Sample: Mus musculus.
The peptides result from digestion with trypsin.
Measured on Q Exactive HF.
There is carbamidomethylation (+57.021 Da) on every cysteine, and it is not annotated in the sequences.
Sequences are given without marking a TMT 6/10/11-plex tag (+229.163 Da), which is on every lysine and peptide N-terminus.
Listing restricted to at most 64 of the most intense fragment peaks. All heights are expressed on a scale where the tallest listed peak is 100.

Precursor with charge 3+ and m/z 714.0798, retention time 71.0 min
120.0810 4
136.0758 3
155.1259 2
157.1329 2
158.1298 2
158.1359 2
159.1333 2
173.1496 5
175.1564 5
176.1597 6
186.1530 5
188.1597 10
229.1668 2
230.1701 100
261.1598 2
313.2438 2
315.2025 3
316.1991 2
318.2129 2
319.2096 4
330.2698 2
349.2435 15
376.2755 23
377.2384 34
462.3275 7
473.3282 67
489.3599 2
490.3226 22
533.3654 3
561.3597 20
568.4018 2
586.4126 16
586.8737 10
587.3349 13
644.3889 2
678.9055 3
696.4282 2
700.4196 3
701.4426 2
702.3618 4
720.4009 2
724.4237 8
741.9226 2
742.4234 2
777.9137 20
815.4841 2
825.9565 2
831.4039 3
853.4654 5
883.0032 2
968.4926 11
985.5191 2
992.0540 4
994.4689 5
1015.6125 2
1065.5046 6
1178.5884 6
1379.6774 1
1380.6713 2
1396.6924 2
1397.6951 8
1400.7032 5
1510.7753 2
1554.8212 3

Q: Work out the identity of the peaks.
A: imm. F (120.0810), imm. Y (136.0758), whole tag (230.1701), a1 (349.2435), y1 (376.2755), b1 (377.2384), a2 (462.3275), y2 (473.3282), b2 (490.3226), a3 (533.3654), b3 (561.3597), y3-18 (568.4018), y3 (586.4126), y6^2 (586.8737), int DKN (587.3349), y7^2 (644.3889), a4 (696.4282), int KNDI (700.4196), y4 (701.4426), int DKND (702.3618), b8^2 (720.4009), b4 (724.4237), b9^2 (777.9137), y5 (815.4841), y10^2 (825.9565), b5 (853.4654), b6 (968.4926), b9 (1554.8212)

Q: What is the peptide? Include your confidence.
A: FLAYEDKNDIPK, very high, 99%

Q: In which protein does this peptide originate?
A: Lactoylglutathione lyase (Glo1, Q9CPU0), residues 72 to 83.

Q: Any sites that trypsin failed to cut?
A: The number of missed sites is 1: after K7.

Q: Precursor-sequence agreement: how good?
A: The expected m/z is 714.0801, making the error -0.4 ppm.